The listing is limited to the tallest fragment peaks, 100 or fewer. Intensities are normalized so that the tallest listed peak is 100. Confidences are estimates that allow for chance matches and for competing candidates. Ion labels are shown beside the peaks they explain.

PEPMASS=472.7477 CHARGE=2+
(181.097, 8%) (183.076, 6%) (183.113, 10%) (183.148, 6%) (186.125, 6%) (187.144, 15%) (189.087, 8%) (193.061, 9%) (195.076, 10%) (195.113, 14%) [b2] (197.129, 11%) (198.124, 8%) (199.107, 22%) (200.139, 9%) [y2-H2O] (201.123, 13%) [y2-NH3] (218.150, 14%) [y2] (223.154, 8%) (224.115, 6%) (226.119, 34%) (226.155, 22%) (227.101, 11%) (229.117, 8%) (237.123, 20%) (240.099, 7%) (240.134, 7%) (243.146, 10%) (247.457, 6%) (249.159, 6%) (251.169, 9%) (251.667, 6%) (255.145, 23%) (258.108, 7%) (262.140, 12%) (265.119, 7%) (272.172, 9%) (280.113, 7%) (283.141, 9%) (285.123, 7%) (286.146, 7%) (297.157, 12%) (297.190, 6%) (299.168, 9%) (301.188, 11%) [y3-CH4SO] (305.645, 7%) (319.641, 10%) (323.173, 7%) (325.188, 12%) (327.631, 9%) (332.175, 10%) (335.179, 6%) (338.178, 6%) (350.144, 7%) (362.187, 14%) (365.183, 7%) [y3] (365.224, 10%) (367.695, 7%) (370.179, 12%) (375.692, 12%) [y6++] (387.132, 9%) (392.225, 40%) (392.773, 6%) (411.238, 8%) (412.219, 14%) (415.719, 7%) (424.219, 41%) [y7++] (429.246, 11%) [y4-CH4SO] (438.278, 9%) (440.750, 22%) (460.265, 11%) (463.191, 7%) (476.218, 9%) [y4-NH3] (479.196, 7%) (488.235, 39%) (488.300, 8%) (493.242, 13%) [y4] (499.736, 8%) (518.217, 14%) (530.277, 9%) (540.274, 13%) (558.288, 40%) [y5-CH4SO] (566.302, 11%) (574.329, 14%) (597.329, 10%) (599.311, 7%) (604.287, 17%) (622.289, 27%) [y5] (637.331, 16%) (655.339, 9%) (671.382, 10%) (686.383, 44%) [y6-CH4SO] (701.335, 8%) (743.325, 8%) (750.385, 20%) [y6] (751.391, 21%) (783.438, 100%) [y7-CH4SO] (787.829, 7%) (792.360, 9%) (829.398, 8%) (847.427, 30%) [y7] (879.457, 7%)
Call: PPKEQM[+15.9949]AK, probability 99%
PTMs: oxidation on M6
Matched intensity: 31%
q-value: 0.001
Measured neutral mass: 943.481 Da

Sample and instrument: Enzymatic digestion was performed using trypsin. Run on Q Exactive, fragmented with HCD.